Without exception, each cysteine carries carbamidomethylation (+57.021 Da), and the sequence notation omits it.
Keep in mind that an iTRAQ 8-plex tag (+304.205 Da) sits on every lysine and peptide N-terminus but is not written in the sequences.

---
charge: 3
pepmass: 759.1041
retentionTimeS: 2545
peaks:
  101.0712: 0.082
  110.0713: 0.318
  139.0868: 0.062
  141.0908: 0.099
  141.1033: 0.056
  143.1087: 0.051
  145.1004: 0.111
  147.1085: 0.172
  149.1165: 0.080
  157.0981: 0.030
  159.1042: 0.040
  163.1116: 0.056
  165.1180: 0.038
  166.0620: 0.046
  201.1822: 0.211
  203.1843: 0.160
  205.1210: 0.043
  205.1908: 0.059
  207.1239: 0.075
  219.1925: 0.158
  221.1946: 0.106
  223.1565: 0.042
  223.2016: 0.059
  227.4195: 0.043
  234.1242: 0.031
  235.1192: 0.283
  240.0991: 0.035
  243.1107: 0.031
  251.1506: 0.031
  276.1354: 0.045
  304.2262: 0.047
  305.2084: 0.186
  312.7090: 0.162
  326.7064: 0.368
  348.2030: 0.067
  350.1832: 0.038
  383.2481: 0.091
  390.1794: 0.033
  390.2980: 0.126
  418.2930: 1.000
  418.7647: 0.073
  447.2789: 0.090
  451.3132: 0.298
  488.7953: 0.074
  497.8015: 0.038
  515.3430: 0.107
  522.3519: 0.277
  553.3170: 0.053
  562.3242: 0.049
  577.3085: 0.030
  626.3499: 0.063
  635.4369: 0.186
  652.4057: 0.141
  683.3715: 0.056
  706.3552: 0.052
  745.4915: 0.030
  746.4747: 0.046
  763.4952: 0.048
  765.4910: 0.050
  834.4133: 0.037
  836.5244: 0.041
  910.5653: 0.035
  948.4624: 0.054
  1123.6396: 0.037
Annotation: y1 +K = 451.31, y2 +A = 522.35, y3 +L = 635.44, y4 +Q = 763.50, y5 +F = 910.57, b1 +I = 418.29, b2 +P = 515.34, b3 +H = 652.41, b3 2+ = 326.71, b4 +L = 765.49, b4 2+ = 383.25, b5 +A = 836.52, b5 2+ = 418.76, b6 2+ +G = 447.28, b7 2+ +T = 497.80, b8 +E = 1123.64, b8 2+ = 562.32, b9 2+ +Q = 626.35, b10 2+ +N = 683.37, y4-NH3 = 746.47, b7-H2O 2+ = 488.80, b8-H2O 2+ = 553.32, a1 = 390.30, internal PH-CO = 207.12, internal HL-CO = 223.16, internal PH = 235.12, internal HL = 251.15, internal FQ = 276.14, internal PHL = 348.20, internal PHLAGT = 577.31, immonium Q = 101.07, immonium H = 110.07
Peptide candidates:
* IPHLAGTEQNFQLAK 0.99
Modifications: only the fixed ones
Formula: C89[13C]14H167N27[15N]2O28
Calculated mass: 2274.2946 Da
Precursor error: -1.8 ppm
Cleavages seen: 14 of 14
Neutral mass: 2274.290 Da
Order taken from the database: none

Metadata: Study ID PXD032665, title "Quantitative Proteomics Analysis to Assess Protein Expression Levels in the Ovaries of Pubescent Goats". The sample originates from Capra hircus. Ovarian proteins extracted, trypsin digested, iTRAQ labelled and pooled; Easy-nLC 1200 C18 nano-LC (60 min gradient) coupled to Orbitrap Exploris 480, nano-ESI positive, data-dependent acquisition with HCD. enzyme=trypsin.